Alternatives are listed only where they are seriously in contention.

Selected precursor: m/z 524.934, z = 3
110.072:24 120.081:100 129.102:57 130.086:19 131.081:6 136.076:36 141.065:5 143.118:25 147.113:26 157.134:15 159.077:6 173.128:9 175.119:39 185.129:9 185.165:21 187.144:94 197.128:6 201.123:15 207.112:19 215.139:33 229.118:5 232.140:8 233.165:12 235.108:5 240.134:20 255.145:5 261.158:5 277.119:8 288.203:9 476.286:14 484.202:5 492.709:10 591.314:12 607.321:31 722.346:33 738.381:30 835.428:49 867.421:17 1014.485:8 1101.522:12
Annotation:
* 147.113 = y1
* 476.286 = y4
* 591.314 = y5
* 738.381 = y6
* 867.421 = y7
* 1014.485 = y8
* 1101.522 = y9
* 159.077 = b2
* 835.428 = b8
* 129.102 = y1-18
* 130.086 = y1-17
* 141.065 = b2-18
* 240.134 = b3-18
* 131.081 = a2
* 120.081 = immonium F
Matches:
1) GTVLTSFEFDSNKK [0.99]
Elemental formula: C70H109N17O24
Calculated monoisotopic mass: 1571.7831 Da
Bonds covered: 8 of 13
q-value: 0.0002
Observed mass: 1571.780 Da
Order not shown by the fragments: G1-T2, V3-T5, S11-K13

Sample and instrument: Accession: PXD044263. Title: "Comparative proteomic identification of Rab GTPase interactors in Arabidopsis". The biological source of the sample is Arabidopsis thaliana. The sample: strain: Col-0; material: roots; treatment: naphthyl acetic acid; dose: 5 µM; time: 3 days after treatment (17 days growth); medium: 0.3x Murashige and Skoog, 1% sucrose, liquid; extract: anti-GFP co-immunoprecipitation of crosslinked microsomes. Protease for the digest: trypsin. Instrument: Q Exactive.